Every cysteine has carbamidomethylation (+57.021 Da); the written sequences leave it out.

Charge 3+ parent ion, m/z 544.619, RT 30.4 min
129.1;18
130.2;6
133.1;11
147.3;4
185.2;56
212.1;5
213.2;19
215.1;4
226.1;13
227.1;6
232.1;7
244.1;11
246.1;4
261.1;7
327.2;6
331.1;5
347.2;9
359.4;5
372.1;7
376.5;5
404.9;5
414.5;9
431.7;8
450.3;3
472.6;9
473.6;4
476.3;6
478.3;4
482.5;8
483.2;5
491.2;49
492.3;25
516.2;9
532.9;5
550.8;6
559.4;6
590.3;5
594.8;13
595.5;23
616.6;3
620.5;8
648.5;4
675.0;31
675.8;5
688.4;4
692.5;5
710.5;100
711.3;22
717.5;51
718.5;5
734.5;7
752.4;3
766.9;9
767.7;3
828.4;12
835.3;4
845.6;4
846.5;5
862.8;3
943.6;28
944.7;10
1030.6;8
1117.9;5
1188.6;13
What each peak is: a(2) (185.2), b(2) (213.2), y(2) (246.1), y(3) (347.2), y(6)++ (359.4), y(8)++ (472.6), y(4) (476.3), y(9)++ (516.2), y(10)++ (559.4), y(11)++ (594.8), y(12)++ (675.0), y(13)++ (710.5), y(6) (717.5), y(6) M+1 (718.5), y(14)++ (766.9), y(7)-H2O (828.4), y(7) (846.5), y(8) (943.6), y(8) M+1 (944.7), y(9) (1030.6), y(11) (1188.6)
First choice: VIACASSPEKLETAR
Reliability: almost certain, 99%
Mods: only the fixed ones
Formula: C68H118N20O24S
Matched intensity: 53%
Bond coverage: 12 of 14
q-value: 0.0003
Measured neutral mass: 1630.835 Da
Stretches of unproven order: K10-L11, A14-R15

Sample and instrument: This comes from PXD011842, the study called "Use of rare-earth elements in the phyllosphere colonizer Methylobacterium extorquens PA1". The sample material stems from Methylorubrum extorquens PA1. Sample details: strain: PA1; material: bacterial cells. Enzymatic digestion was performed using trypsin. Spectra were acquired by HCD fragmentation; the instrument was Orbitrap Fusion. Low-resolution MS/MS; allow 0.5 m/z on fragment masses.